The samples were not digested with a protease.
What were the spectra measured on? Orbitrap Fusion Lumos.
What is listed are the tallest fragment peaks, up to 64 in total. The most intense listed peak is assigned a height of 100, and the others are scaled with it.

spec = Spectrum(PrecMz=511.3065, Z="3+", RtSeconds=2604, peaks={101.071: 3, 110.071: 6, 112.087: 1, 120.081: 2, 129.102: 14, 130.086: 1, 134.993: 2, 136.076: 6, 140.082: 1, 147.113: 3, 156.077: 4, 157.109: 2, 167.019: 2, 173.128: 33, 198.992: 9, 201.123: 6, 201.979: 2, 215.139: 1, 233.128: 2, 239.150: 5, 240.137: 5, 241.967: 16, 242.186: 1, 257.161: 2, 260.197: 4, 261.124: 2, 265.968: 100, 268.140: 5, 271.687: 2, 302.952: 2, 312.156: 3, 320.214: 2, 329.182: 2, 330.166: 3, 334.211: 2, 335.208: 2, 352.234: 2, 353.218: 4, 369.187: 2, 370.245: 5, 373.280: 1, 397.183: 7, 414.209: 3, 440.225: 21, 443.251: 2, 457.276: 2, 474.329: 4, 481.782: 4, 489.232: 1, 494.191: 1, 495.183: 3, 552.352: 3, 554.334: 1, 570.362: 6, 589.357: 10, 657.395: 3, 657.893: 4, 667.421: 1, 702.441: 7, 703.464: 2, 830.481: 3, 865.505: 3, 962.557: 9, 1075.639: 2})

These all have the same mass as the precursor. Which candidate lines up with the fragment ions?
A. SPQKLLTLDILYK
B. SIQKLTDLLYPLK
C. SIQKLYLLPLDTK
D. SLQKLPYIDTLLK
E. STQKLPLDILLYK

D

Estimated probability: 0.99
Explained peaks: 173.13 (a2), 129.10 (y1-H2O), 589.36 (y5), 962.56 (y8), 702.44 (y6), 136.08 (imm(Y)), 201.12 (b2), 570.36 (b5), 370.25 (int LQK), 657.89 (y11-NH3++), 260.20 (y2), 474.33 (y4), 481.78 (y8++), 330.17 (int IDT), 312.16 (b3-NH3), 147.11 (y1), 657.40 (y11-H2O++), 101.07 (imm(Q)), 830.48 (b7), 865.51 (y7), 552.35 (b5-H2O), 334.21 (b6++), 1075.64 (y9), 443.25 (int IDTL), 329.18 (b3), 457.28 (b4), 242.19 (y2-H2O), 130.09 (y1-NH3), 489.23 (int PYID), 667.42 (b6), 373.28 (y3)